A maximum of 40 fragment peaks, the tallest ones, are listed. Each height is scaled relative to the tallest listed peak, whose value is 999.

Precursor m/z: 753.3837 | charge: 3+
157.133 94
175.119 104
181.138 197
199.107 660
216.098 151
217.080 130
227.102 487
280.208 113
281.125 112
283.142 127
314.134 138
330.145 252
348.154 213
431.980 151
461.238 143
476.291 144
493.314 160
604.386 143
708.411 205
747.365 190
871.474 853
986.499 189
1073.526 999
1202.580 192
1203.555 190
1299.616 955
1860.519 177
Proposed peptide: VSVNPSYLVPESDYTNNVVR[Label:13C(6)]
Estimated probability: 0.99
Runners-up: -
Chemical formula: C93[13C]6H154N26O34
Explained intensity: 85%
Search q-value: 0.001
From protein: Protein-lysine 6-oxidase (LOX, P28300)
Measured neutral mass: 2257.129 Da
Peak assignments: 181.14 [y1], 199.11 [internal-PE-CO], 216.10 [internal-TN], 217.08 [internal-ES], 227.10 [internal-PE], 280.21 [y2], 314.13 [internal-PES], 330.15 [internal-PSY-H2O], 348.15 [internal-PSY], 461.24 [internal-PSYL], 476.29 [y4-NH3], 493.31 [y4], 708.41 [y6], 747.37 [b7], 871.47 [y7], 986.50 [y8], 1073.53 [y9], 1202.58 [y10], 1299.62 [y11]

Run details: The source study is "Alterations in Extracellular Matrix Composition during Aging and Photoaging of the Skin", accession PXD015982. Derived from Homo sapiens. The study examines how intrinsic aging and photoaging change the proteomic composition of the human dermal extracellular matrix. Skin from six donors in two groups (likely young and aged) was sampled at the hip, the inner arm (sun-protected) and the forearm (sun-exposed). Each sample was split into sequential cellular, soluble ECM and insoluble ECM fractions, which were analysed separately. Experimental condition: material: skin, inner arm (sun-protected). For digestion, trypsin was used. Instrument | LTQ Orbitrap Velos.